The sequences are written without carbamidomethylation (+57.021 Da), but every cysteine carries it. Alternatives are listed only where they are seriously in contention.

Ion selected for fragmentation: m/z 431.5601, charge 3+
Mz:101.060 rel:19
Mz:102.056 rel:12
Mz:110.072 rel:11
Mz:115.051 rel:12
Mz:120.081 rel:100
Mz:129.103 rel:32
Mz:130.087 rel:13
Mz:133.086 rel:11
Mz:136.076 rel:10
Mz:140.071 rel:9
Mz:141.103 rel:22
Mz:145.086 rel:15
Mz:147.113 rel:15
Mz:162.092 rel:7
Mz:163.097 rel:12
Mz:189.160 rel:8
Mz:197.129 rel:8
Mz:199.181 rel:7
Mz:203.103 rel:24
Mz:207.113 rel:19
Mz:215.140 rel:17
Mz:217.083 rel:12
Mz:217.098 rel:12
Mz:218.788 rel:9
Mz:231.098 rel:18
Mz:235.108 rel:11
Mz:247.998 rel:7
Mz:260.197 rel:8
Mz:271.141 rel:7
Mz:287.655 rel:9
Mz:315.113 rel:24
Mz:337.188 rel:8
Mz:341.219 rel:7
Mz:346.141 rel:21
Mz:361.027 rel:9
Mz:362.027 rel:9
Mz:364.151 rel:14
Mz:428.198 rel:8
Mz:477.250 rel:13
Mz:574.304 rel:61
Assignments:
147.11: y1
260.20: y2
477.25: y4
574.30: y5
287.66: y5++
235.11: b2
364.15: b3
129.10: y1-H2O
130.09: y1-NH3
217.10: b2-H2O
346.14: b3-H2O
207.11: a2
217.08: int SE
315.11: int PGC
428.20: int PGCL
102.06: E immonium
120.08: F immonium
Top candidate: FSEIK(+114.04)PGCLK [high, 99%]
Mods: a diglycine remnant of ubiquitin on K5 | Chemical formula: C57H93N15O17S | Calculated mass: 1291.6595 Da | Explained intensity: 59% | Backbone bonds with an ion: 6 of 9 | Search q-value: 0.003 | Taxon: Homo sapiens | Precursor neutral mass: 1291.658 Da | Order not shown by the fragments: F1-S2, I4-K5, G7-C8

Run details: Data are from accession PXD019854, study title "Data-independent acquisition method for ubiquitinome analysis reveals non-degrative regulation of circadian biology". The sample under study is from Homo sapiens. Protease for the digest: trypsin. Measured on Q Exactive (HCD).